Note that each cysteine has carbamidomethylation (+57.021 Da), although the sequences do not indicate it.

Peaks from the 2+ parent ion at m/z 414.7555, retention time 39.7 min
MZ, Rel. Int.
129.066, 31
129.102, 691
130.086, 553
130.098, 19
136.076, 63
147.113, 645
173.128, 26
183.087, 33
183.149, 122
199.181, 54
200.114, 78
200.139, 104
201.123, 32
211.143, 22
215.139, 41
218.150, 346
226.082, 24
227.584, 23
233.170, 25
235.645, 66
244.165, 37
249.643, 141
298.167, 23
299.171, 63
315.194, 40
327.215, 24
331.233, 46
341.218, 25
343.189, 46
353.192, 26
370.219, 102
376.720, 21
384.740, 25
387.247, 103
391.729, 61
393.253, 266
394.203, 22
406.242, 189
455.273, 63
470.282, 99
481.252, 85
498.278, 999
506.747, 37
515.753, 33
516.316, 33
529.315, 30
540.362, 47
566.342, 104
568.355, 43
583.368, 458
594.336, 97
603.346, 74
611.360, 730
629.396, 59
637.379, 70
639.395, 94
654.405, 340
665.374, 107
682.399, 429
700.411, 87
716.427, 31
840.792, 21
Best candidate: [Carbamyl]-RLGQLAK [90%]
Mods: carbamylation on the N-terminus
Molecular formula: C35H65N13O10
Mass error: -1.6 ppm
Share of listed intensity explained: 77%
Assignments: 129.102 = y1-H2O | 130.086 = y1-NH3 | 147.113 = y1 | 200.114 = b1 | 200.139 = y2-H2O | 201.123 = y2-NH3 | 218.150 = y2 | 249.643 = b4++ | 299.171 = internal-LGQ | 331.233 = y3 | 353.192 = b3-NH3 | 370.219 = b3 | 406.242 = p-NH3++ | 470.282 = a4 | 481.252 = b4-NH3 | 498.278 = b4 | 516.316 = y5 | 583.368 = a5 | 594.336 = b5-NH3 | 611.360 = b5 | 629.396 = y6 | 654.405 = a6 | 665.374 = b6-NH3 | 682.399 = b6

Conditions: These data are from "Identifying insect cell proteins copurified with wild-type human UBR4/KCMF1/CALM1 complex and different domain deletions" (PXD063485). Source species: Trichoplusia ni. The peptides result from digestion with trypsin. Instrument used: Orbitrap Exploris 480. Fragmentation used: HCD.